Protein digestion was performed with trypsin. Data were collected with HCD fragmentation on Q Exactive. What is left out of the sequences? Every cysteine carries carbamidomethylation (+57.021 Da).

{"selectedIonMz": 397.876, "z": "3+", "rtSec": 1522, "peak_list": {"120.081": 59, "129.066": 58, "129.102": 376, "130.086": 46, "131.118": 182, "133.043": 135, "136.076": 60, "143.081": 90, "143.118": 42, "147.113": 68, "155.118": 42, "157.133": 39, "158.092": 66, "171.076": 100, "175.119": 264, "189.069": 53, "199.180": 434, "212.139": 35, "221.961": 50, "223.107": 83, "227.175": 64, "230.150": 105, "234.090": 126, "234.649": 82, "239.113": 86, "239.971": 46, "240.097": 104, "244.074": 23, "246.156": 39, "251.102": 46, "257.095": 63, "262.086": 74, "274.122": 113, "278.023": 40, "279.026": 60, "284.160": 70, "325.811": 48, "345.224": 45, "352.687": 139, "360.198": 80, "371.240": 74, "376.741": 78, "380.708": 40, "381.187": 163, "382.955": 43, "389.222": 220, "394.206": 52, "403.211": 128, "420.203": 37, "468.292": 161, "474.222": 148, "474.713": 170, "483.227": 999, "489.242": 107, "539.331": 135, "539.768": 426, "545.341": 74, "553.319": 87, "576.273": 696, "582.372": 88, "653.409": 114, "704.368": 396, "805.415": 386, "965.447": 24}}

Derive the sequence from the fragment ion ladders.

The precursor has m/z 397.876 and charge 3+, which gives a neutral mass of 1190.606 Da.

From the C-terminus, the y series, with water plus one proton (19.018) as its origin:
y1 175.119: +156.101 = R
y2 246.156: +71.037 = A
y3 360.198: +114.042 = N
y4 489.242: +129.044 = E
y5 576.273: +87.031 = S
y6 704.368: +128.095 = K
y7 805.415: +101.047 = T
y8 965.447: +160.032 = C(+57.02)
Last y -> MH+ (whole peptide): 226.17 = a gap consistent with L/I + L/I

Sequence with mass gaps: [gap 226.17]CTKSENAR.

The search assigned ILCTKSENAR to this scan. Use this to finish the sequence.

226.17: IL, 226.168 by calculation
Peptide mass: 1190.608 Da (calculated).

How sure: 0.99
Peak annotations: C(cam) immonium at 133.043 | y1-NH3 at 158.092 | y1 at 175.119 | a2 at 199.180 | internal-TK-H2O at 212.139 | b2 at 227.175 | internal-TK at 230.150 | internal-CT-CO at 234.090 | internal-CT-H2O at 244.074 | y2 at 246.156 | internal-CT at 262.086 | internal-LC at 274.122 | y6^2 at 352.687 | y3 at 360.198 | y7-H2O^2 at 394.206 | y7^2 at 403.211 | y8-H2O^2 at 474.222 | y8-NH3^2 at 474.713 | y8^2 at 483.227 | y4 at 489.242 | y9^2 at 539.768 | y5 at 576.273 | y6 at 704.368 | y7 at 805.415 | y8 at 965.447